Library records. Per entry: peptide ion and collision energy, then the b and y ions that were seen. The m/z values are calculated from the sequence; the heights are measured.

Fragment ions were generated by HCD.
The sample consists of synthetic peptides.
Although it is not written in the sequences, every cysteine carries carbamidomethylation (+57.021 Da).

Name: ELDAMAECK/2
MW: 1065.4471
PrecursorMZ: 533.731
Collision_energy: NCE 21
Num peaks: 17
147.11 6 y1
243.13 17 b2
307.14 19 y2
319.64 1 y5^2
355.15 3 y6^2
358.16 4 b3
412.67 12 y7^2
429.20 4 b4
436.19 21 y3
469.21 3 y8^2
507.22 100 y4
560.24 2 b5
631.28 2 b6
638.26 65 y5
709.30 27 y6
824.33 65 y7
937.41 1 y8

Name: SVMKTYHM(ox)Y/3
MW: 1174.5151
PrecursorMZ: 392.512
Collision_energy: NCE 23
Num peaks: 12
182.08 2 y1
187.11 12 b2
329.12 5 y2
424.21 2 b7^2
429.69 8 y6^2
466.18 4 y3
495.21 100 y7^2
497.73 2 b8^2
544.75 13 y8^2
629.24 3 y4
730.29 14 y5
858.38 4 y6

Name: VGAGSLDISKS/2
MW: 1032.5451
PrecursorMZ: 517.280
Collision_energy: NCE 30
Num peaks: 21
106.05 9 y1
157.10 55 b2
228.13 20 b3
234.14 10 y2
285.16 6 b4
321.18 21 y3
403.72 2 y8^2
434.26 10 y4
439.23 7 y9^2
464.76 3 b10^2
467.75 4 y10^2
485.27 3 b6
549.29 22 y5
600.30 6 b7
662.37 17 y6
713.38 5 b8
749.40 19 y7
800.41 4 b9
806.43 54 y8
877.46 47 y9
934.48 100 y10

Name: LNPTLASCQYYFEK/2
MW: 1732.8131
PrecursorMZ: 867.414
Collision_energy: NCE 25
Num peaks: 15
147.11 25 y1
228.13 100 b2
276.16 19 y2
423.22 50 y3
426.23 19 b4
539.32 12 b5
586.29 31 y4
610.36 19 b6
749.35 19 y5
753.85 100 y12^2
1037.44 19 y7
1124.47 69 y8
1195.51 81 y9
1308.59 25 y10
1506.69 25 y12

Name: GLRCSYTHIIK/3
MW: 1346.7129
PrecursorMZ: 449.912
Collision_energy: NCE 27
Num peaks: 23
147.11 75 y1
171.11 5 b2
187.14 4 y3^2
244.13 5 b4^2
255.67 21 y4^2
260.20 22 y2
287.64 3 b5^2
306.20 20 y5^2
327.21 5 b3
373.28 19 y3
419.70 5 b7^2
487.24 5 b4
488.23 100 b8^2
510.34 36 y4
544.77 65 b9^2
574.28 28 b5
589.31 21 y9^2
601.31 28 b10^2
611.39 53 y5
737.34 24 b6
774.45 6 y6
838.39 29 b7
975.45 12 b8

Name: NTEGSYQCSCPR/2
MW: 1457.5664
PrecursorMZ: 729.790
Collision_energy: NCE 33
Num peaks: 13
175.12 5 y1
216.10 35 b2
272.17 30 y2
345.14 6 b3
404.17 2 y6^2
432.20 13 y3
519.23 25 y4
679.27 55 y5
807.32 51 y6
970.39 45 y7
1057.42 28 y8
1114.44 100 y9
1243.48 46 y10